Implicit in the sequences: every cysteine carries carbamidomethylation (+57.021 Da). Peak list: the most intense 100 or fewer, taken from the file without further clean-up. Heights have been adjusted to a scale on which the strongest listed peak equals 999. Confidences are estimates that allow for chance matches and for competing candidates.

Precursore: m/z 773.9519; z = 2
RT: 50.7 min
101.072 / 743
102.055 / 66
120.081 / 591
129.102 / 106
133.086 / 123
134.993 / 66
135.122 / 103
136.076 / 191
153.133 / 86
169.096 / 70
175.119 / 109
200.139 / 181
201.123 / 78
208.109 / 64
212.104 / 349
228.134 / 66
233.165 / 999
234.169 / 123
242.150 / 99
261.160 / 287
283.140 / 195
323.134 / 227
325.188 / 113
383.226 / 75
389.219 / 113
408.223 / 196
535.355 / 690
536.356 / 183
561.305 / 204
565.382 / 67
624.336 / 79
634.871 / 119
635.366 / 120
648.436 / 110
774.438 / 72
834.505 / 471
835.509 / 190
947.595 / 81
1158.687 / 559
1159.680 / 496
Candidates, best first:
- FIQPNIGELPTALK(+6), probability 99%
Calculated mass: 1545.8862 Da; Error: +2.0 ppm; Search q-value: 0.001; Neutral mass: 1545.889 Da
Interpreted peaks:
immonium Q	101.07
immonium E	102.06
immonium F	120.08
y1-H2O	135.12
y1	153.13
internal-NI-CO	200.14
internal-PN	212.10
internal-NI	228.13
a2	233.17
a2 isotope	234.17
internal-IQ	242.15
b2	261.16
internal-PNI	325.19
b3	389.22
y5	535.36
y5 isotope	536.36
internal-PNIGEL	624.34
y12-H2O 2+	634.87
y12-NH3 2+	635.37
y6	648.44
y8	834.51
y8 isotope	835.51
y9	947.60
y11	1158.69

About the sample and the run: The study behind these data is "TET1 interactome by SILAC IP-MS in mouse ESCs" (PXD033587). Species: Mus musculus. FLAG immunoprecipitation, SDS elution, SDS-PAGE with 5-7 gel slices per lane, trypsin digestion; nano reverse-phase C18 LC, LTQ-Orbitrap Velos with CID; SILAC light versus heavy (Lys6 or Lys8/Arg10) label swap. Protease: trypsin. Instrument and fragmentation method: LTQ Orbitrap Velos, HCD.